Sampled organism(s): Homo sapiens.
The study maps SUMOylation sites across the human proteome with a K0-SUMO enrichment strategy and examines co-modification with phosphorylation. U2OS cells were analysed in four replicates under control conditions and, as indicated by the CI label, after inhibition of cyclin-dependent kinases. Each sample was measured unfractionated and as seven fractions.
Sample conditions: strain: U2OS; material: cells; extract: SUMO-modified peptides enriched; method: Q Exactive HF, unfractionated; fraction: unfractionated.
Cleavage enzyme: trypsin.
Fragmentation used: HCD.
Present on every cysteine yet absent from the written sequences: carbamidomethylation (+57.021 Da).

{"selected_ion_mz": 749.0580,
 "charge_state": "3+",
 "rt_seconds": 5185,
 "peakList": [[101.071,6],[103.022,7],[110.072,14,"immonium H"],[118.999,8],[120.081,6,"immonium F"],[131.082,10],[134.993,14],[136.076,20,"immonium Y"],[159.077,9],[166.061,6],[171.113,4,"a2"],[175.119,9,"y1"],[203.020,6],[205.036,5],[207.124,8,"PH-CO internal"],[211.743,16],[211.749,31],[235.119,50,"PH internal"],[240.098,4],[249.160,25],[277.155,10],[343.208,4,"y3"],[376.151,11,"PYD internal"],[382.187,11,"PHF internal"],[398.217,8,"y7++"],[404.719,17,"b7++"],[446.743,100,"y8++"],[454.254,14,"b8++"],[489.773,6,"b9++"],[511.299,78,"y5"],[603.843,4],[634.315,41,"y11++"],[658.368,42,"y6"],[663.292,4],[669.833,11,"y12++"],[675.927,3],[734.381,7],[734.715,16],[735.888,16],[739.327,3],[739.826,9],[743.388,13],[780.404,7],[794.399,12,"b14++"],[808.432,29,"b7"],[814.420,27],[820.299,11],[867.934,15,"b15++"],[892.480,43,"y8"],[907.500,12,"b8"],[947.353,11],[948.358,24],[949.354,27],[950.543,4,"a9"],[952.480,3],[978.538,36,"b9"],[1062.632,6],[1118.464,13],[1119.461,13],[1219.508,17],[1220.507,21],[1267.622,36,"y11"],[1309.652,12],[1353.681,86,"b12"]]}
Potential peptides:
* TPRPELNVAPYDPHFPAPAR [0.90]
Monoisotopic mass: 2244.1440 Da
Error: +3.6 ppm
Share of listed intensity explained: 63%
Cleavages seen: 9 of 19